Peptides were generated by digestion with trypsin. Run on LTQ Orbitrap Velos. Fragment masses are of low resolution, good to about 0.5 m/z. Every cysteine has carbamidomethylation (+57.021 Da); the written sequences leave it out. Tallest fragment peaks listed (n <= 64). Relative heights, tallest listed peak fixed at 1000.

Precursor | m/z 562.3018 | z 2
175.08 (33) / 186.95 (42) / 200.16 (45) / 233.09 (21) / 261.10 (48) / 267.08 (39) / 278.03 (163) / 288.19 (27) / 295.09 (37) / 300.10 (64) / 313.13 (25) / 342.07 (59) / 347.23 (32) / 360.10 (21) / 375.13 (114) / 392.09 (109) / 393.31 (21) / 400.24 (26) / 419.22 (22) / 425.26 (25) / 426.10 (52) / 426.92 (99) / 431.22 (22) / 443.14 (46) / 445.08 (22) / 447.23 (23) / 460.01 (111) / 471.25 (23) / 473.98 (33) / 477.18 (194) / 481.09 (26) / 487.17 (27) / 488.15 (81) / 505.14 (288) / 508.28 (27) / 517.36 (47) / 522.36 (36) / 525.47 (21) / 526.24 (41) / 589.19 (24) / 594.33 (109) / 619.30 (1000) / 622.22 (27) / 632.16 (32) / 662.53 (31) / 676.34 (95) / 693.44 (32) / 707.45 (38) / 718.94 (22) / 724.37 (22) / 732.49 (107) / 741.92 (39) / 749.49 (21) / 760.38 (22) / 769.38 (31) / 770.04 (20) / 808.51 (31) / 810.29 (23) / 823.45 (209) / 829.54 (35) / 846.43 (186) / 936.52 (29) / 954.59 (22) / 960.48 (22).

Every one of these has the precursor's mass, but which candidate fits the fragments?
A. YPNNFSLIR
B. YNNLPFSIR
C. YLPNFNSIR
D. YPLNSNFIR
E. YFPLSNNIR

YNNLPFSIR, choice B. In terms of matched b and y ions, the counts are 8 for A, 13 for B, 7 for C, 6 for D and 4 for E.

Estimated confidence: confident
What each peak is:
175.08 → y1
261.10 → b2-NH3
278.03 → b2
288.19 → y2
375.13 → y3
392.09 → b3
477.18 → a4
487.17 → b4-H2O
488.15 → b4-NH3
505.14 → b4
619.30 → y5
732.49 → y6
846.43 → y7
960.48 → y8